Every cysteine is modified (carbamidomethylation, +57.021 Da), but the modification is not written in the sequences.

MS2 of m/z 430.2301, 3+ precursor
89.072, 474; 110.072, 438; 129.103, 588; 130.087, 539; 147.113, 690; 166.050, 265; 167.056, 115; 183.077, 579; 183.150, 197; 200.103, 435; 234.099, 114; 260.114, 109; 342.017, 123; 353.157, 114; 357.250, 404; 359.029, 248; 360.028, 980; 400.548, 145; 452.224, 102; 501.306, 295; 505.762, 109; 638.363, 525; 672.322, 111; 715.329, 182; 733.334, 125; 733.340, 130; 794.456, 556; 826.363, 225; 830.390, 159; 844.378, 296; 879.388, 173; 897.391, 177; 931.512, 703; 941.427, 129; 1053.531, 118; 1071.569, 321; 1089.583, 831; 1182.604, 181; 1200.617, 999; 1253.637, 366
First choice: AQGTHGVHGSPLK
Confidence: 99%
Modified residues: none; Elemental formula: C55H89N19O17; Calculated mass: 1287.6684 Da; Intensity explained: 60%; From protein: Transketolase (SMACR_04018, A0A8S8ZPE7); Neutral mass: 1287.668 Da; Order not fixed by the main ion series: A1-Q2, G3-T4, G6-V7, G9-S10, P11-L12
Annotated peaks: y1 = 147.113, y3 = 357.250, y5 = 501.306, y6 = 638.363, y8 = 794.456, y9 = 931.512, y11 = 1089.583, b2 = 200.103, y1-H2O = 129.103, y1-NH3 = 130.087, y11-H2O = 1071.569, y12-NH3 = 1200.617, b2-NH3 = 183.077, int(GTHG) = 353.157, imm(H) = 110.072

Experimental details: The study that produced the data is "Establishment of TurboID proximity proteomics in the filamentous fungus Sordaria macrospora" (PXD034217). Sample species: Sordaria macrospora. The sample: material: mycelium; medium: Sordaria Westergaard's medium with 50 nM biotin and 40 mg/L arginine; time: 4 days growth; treatment: biotin boost 10 µM, 30 min; extract: biotin affinity purification (Strep-Tactin). Cleavage enzyme: trypsin. Analysis was carried out on Q Exactive HF. Fragment peaks have been charge-reduced to 1+ wherever their charge could be determined.